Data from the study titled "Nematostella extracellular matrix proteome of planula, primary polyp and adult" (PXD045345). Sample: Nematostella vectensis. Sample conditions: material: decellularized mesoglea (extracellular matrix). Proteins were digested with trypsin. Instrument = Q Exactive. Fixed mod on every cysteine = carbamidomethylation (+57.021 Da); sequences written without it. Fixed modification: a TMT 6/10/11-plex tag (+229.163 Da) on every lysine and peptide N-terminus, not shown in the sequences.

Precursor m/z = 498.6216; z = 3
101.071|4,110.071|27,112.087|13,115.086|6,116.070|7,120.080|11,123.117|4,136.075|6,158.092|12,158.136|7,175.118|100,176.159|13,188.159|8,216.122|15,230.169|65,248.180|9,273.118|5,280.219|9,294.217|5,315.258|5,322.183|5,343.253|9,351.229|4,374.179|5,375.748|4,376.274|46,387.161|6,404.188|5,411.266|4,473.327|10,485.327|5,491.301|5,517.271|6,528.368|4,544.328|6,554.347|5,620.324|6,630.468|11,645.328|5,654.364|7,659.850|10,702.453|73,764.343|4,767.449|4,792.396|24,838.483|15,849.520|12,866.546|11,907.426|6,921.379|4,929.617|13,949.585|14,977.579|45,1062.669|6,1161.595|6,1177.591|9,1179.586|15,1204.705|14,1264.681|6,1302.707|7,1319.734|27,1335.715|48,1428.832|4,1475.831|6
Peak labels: y1 +R (175.118), y3 +ND (404.188), y4 +I (517.271), y5 +Q (645.328), y6 +F (792.396), y7 +D (907.426), b1 2+ +K (294.217), b2 +D (702.453), b3 +F (849.520), b4 +Q (977.579), b6 +IN (1204.705), b7 +D (1319.734), y1-NH3 (158.092), y2-NH3 (273.118), y3-NH3 (387.161), b7-NH3 (1302.707), a4 (949.585), Q immonium (101.071), R-NH3 immonium (112.087), F immonium (120.080), whole tag (230.169)
Shortlist:
  KDFQINDR: 0.99
Mods: only the fixed ones
Chemical formula: C60[13C]8H110N16[15N]2O19
Mass error: +1.7 ppm
Share of listed intensity explained: 52%
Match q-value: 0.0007
Order not fixed by the main ion series: none